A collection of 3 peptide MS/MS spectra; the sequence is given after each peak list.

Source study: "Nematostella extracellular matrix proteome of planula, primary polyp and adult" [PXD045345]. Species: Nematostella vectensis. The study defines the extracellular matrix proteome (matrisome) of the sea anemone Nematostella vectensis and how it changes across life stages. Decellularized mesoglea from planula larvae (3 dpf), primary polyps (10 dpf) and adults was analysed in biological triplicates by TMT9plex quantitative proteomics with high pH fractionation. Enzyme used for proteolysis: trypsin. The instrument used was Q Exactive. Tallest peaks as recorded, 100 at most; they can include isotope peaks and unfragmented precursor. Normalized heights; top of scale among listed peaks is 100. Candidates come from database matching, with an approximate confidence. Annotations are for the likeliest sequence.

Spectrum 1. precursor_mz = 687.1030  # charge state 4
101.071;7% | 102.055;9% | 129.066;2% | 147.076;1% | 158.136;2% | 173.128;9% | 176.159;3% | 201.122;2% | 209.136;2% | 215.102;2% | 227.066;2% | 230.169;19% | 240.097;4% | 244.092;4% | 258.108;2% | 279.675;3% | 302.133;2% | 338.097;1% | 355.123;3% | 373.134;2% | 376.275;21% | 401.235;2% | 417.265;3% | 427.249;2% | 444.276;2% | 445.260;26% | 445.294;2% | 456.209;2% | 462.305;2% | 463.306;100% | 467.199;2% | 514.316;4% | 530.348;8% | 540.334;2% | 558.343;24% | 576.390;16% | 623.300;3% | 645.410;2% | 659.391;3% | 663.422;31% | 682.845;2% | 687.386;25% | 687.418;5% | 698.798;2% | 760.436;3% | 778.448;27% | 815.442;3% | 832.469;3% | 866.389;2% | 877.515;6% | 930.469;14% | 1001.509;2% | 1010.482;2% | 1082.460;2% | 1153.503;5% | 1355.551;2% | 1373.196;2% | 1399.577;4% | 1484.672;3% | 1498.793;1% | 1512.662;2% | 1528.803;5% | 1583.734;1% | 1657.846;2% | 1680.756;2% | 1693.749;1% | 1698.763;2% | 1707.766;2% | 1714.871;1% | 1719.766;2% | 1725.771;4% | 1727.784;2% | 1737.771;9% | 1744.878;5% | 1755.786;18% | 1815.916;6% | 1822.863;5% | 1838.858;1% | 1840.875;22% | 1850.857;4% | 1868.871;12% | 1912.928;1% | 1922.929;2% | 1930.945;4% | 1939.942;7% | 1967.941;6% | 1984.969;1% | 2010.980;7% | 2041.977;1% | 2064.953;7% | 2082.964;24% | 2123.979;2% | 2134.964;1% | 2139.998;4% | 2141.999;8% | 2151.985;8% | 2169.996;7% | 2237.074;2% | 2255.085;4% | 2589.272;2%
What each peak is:
m/z 376.275: y1
m/z 463.306: y2
m/z 576.390: y3
m/z 663.422: y4
m/z 778.448: y5
m/z 877.515: y6
m/z 1657.846: y14
m/z 1744.878: y15
m/z 1815.916: y16
m/z 1930.945: y17
m/z 445.260: b2
m/z 558.343: b3
m/z 815.442: b5
m/z 930.469: b6
m/z 1001.509: b7
m/z 1399.577: b11
m/z 1512.662: b12
m/z 1698.763: b14
m/z 1755.786: b15
m/z 1868.871: b16
m/z 1967.941: b17
m/z 2082.964: b18
m/z 2169.996: b19
m/z 445.294: y2-H2O
m/z 645.410: y4-H2O
m/z 760.436: y5-H2O
m/z 1912.928: y17-H2O
m/z 2041.977: y18-NH3
m/z 427.249: b2-H2O
m/z 540.334: b3-H2O
m/z 1680.756: b14-H2O
m/z 1737.771: b15-H2O
m/z 1850.857: b16-H2O
m/z 2064.953: b18-H2O
m/z 2151.985: b19-H2O
m/z 417.265: a2
m/z 530.348: a3
m/z 1484.672: a12
m/z 1727.784: a15
m/z 1840.875: a16
m/z 1939.942: a17
m/z 2141.999: a19
m/z 682.845: p-NH3++++
m/z 1373.196: p++
m/z 173.128: internal SI-CO
m/z 201.122: internal SI
m/z 215.102: internal VD
m/z 240.097: internal EQ-H2O
m/z 244.092: internal QD
m/z 258.108: internal EQ
m/z 302.133: internal VDS
m/z 355.123: internal EQD-H2O
m/z 373.134: internal EQD
m/z 101.071: immonium Q
m/z 102.055: immonium E
m/z 230.169: cleaved tag
Suggested sequence: [TMT6plex]-NTIEQDASESGIVSGLVDSISK[TMT6plex] + a calcium ion in place of two protons (+37.947 Da) (site open)
ID confidence: good, 90%
Also possible: none close

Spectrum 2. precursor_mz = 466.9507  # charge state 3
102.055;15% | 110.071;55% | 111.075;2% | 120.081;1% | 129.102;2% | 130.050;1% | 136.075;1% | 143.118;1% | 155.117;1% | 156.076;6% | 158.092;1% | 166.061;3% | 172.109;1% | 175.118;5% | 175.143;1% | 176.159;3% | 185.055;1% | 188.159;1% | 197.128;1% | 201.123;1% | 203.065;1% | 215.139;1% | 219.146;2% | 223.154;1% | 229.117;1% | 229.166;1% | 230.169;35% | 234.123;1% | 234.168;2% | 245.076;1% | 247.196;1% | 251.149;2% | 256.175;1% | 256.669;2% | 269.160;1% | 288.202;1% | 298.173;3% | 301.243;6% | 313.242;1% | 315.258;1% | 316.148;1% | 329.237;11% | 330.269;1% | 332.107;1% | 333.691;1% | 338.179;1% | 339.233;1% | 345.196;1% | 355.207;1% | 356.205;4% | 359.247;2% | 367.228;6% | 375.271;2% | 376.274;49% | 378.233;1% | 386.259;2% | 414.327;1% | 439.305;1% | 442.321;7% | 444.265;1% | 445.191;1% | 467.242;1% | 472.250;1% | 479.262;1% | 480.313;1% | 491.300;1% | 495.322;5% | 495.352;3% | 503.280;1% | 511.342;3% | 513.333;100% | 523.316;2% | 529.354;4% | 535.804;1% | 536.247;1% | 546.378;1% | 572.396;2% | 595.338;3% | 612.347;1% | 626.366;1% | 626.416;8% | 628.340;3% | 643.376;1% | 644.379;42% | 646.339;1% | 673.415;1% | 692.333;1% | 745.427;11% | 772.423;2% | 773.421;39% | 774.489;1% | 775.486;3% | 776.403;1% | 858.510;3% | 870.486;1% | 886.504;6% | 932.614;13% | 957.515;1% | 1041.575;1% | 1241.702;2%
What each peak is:
m/z 376.274: y1
m/z 513.333: y2
m/z 626.416: y3
m/z 378.233: y4++
m/z 870.486: y5
m/z 957.515: y6
m/z 479.262: y6++
m/z 535.804: y7++
m/z 329.237: b1
m/z 442.321: b2
m/z 529.354: b3
m/z 644.379: b4
m/z 773.421: b5
m/z 886.504: b6
m/z 359.247: y1-NH3
m/z 495.322: y2-H2O
m/z 511.342: b3-H2O
m/z 626.366: b4-H2O
m/z 503.280: b7-H2O++
m/z 301.243: a1
m/z 414.327: a2
m/z 745.427: a5
m/z 858.510: a6
m/z 185.055: internal SD-H2O
m/z 201.123: internal LS
m/z 203.065: internal SD
m/z 223.154: internal IH-CO
m/z 245.076: internal DE
m/z 251.149: internal IH
m/z 316.148: internal LSD
m/z 332.107: internal SDE
m/z 445.191: internal LSDE
m/z 102.055: immonium E
m/z 110.071: immonium H
m/z 230.169: cleaved tag
m/z 111.075: immonium H iso1
Suggested sequence: [TMT6plex]-VLSDEIHK[TMT6plex]
ID confidence: firm, 99%
Also possible: none close

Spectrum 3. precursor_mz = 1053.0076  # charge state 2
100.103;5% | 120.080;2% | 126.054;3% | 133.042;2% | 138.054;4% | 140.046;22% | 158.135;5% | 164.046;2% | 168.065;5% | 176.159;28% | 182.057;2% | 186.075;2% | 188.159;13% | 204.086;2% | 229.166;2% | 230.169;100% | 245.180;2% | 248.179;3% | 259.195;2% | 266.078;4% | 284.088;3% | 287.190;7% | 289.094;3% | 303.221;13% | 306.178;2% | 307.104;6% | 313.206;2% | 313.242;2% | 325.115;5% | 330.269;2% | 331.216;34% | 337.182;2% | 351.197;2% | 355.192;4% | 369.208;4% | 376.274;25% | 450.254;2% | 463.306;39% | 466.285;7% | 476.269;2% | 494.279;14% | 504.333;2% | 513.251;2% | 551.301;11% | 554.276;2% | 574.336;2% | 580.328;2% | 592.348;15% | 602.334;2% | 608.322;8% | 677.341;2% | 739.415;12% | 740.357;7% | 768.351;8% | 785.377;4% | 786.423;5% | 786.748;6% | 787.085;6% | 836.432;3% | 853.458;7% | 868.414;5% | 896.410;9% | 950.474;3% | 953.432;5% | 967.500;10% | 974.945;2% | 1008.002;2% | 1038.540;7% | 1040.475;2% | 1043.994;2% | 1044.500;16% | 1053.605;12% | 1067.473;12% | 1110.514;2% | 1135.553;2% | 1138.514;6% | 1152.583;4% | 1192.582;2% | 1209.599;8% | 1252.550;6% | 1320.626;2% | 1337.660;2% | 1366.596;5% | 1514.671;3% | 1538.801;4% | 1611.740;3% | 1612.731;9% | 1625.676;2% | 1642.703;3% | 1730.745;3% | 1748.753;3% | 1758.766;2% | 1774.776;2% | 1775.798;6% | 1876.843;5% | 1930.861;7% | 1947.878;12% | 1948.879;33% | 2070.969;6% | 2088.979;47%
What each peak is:
m/z 376.274: y1
m/z 463.306: y2
m/z 592.348: y3
m/z 739.415: y4
m/z 853.458: y5
m/z 967.500: y6
m/z 1038.540: y7
m/z 1152.583: y8
m/z 1209.599: y9
m/z 1337.660: y10
m/z 1611.740: y13
m/z 331.216: b1
m/z 494.279: b2
m/z 551.301: b3
m/z 608.322: b4
m/z 768.351: b5
m/z 896.410: b6
m/z 953.432: b7
m/z 1067.473: b8
m/z 1138.514: b9
m/z 1252.550: b10
m/z 1366.596: b11
m/z 1642.703: b13
m/z 574.336: y3-H2O
m/z 836.432: y5-NH3
m/z 950.474: y6-NH3
m/z 1135.553: y8-NH3
m/z 1192.582: y9-NH3
m/z 1320.626: y10-NH3
m/z 476.269: b2-H2O
m/z 1625.676: b13-NH3
m/z 303.221: a1
m/z 466.285: a2
m/z 580.328: a4
m/z 740.357: a5
m/z 868.414: a6
m/z 1110.514: a9
m/z 1043.994: p-H2O++
m/z 1044.500: p-NH3++
m/z 289.094: internal C[Carbamidomethyl]Q
m/z 120.080: immonium F
m/z 133.042: immonium C(cam)
m/z 230.169: cleaved tag
Suggested sequence: [TMT6plex]-TYGGC[Carbamidomethyl]QGNANNFESK[TMT6plex]
ID confidence: firm, 99%
Also possible: none close